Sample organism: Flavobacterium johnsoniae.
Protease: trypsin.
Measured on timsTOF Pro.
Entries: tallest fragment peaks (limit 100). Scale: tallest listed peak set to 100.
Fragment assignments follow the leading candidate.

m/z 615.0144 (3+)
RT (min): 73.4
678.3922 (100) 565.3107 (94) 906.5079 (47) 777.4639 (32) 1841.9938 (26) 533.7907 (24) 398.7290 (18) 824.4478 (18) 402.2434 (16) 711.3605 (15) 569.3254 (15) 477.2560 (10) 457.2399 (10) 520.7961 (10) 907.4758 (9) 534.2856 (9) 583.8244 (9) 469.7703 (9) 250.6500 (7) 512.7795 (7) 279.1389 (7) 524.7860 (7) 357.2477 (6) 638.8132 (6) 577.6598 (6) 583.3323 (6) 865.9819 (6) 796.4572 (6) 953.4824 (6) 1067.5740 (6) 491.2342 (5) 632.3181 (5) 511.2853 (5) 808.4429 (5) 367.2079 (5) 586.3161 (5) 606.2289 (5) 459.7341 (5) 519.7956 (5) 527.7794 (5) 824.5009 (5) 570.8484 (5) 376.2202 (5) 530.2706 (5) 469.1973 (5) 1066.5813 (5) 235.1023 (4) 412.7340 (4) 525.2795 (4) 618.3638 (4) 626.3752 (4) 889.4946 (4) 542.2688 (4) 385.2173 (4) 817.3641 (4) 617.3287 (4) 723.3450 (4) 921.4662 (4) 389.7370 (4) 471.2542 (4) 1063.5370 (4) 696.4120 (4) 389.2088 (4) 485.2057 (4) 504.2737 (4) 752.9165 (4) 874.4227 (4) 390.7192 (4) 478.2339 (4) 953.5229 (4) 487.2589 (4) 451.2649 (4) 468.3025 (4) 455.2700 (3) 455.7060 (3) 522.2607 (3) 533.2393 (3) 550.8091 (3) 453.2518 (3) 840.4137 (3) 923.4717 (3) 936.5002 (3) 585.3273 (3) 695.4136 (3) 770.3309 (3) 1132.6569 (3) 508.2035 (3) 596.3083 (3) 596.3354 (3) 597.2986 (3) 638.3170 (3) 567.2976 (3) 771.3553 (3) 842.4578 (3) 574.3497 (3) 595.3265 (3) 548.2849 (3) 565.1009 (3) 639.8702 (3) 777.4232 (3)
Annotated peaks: y3 +VQR = 402.2434; y4 +Y = 565.3107; y5 +L = 678.3922; y6 +V = 777.4639; y7 +E = 906.5079; y9 +LL = 1132.6569; y12²⁺ +KED = 752.9165; b5 = 596.3354; b6 +D = 711.3605; b7 +L = 824.4478; b7²⁺ = 412.7340; b9 +LE = 1066.5813; b9²⁺ = 533.7907; b10²⁺ +V = 583.3323; b11²⁺ +L = 639.8702; y3-NH3 = 385.2173; y4-NH3 = 548.2849; y7-NH3 = 889.4946; y13-NH3²⁺ = 808.4429; b9-H2O²⁺ = 524.7860; b9-NH3²⁺ = 525.2795; a7 = 796.4572; int. VLY = 376.2202
Proposed peptides:
1. IPQKEDLLEVLYVQR (confidence 0.99)
Modifications: none
Chemical formula: C84H139N21O25
Calculated monoisotopic mass: 1842.0251 Da
Error: -2.0 ppm
Intensity explained: 50%
Bond coverage: 9 of 14
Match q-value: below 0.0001
Protein: histidine kinase (SAMN05444388_104115, A0A1M5MCL4)
Species: Flavobacterium johnsoniae
Neutral mass: 1842.021 Da
Residues whose order the peaks leave open: I1-Q3, K4-E5, V13-R15